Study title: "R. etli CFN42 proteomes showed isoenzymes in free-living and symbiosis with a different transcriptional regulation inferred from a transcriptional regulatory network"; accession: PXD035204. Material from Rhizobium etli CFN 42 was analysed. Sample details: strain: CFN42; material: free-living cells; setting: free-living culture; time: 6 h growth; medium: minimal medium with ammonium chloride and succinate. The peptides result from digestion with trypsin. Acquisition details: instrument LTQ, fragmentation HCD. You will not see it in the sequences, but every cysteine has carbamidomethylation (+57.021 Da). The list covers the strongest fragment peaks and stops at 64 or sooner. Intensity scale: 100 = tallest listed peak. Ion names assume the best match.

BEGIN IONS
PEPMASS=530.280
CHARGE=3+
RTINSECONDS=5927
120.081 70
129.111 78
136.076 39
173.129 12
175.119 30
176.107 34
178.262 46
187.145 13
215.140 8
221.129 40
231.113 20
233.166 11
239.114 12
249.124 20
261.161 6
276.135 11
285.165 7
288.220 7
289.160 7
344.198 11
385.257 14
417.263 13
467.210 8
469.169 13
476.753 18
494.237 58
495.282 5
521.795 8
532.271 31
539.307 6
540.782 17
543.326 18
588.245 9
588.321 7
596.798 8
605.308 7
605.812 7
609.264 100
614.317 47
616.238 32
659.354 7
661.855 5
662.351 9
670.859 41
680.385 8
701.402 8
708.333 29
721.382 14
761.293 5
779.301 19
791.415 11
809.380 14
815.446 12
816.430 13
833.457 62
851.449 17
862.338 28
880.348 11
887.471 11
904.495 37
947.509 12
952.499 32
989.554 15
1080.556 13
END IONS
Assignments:
mz,ion
175.12,y1 +R
385.26,y3 +PI
543.33,y5 +GT
680.39,y6 +H
851.45,y8 +GN
952.50,y9 +T
476.75,y9 2+
1080.56,y10 +Q
540.78,y10 2+
614.32,y11 2+ +F
670.86,y12 2+ +L
721.38,y13 2+ +T
249.12,b2 +FT
532.27,y10-NH3 2+
605.31,y11-H2O 2+
661.86,y12-H2O 2+
662.35,y12-NH3 2+
231.11,b2-H2O
344.20,b3-H2O
221.13,a2
120.08,imm F
605.81,y11-H2O 2+ isotope
First choice: FTLFQTGNHGTPIR (0.99)
Mods: none; Elemental formula: C72H109N21O20; Calculated mass: 1587.8158 Da; Explained intensity: 37%; Bonds covered: 10 of 13; From protein: Hypothetical conserved protein (RHE_CH02187, Q2K868); Species: Rhizobium etli; Precursor neutral mass: 1587.818 Da; Order not shown by the fragments: G7-N8, G10-T11, P12-I13
Likely co-fragmented peptide: THDDFYTVDGFDR, 3+, precursor 529.90. Ions: b2 239.11, b4 469.17, y4 494.24, y5 609.26, b5 616.24, y6 708.33, b6 779.30, y7 809.38, b7 880.35